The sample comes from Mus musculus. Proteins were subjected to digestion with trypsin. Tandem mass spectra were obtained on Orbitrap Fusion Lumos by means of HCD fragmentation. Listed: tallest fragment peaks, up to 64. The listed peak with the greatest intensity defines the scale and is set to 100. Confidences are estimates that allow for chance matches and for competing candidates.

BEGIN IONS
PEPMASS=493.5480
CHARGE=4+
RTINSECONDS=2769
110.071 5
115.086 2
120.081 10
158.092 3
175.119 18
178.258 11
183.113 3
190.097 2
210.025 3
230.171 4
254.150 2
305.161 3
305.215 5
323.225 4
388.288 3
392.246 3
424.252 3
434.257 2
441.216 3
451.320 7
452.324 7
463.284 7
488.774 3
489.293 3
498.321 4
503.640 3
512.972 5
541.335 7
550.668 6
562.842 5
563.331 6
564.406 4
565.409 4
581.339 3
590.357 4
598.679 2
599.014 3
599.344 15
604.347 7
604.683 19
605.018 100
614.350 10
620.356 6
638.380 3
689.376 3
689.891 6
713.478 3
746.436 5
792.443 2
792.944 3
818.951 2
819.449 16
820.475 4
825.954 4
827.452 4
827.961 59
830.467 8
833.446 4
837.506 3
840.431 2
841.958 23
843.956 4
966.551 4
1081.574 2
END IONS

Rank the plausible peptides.
[TMTpro]-SALRDEK[TMTpro]GALFR, high, 99%

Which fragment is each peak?
  175.119 y1
  563.331 y5
  498.321 y6++
  562.842 y7++
  620.356 y8++
  503.640 y10+++
  392.246 b1
  463.284 b2
  424.252 b5++
  488.774 b6++
  489.293 b8+++
  512.972 b9+++
  550.668 b10+++
  158.092 y1-NH3
  305.161 y2-NH3
  689.891 y9-NH3++
  746.436 y10-NH3++
  830.467 b5-NH3
  120.081 F immonium
  305.215 cleaved tag

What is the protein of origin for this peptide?
Acyl-coenzyme A thioesterase 2, mitochondrial (Acot2, Q9QYR9), residues 77 to 88.

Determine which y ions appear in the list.
y1, y5, y6, y7, y8 and y10.

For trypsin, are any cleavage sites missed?
2, after R4 and K7.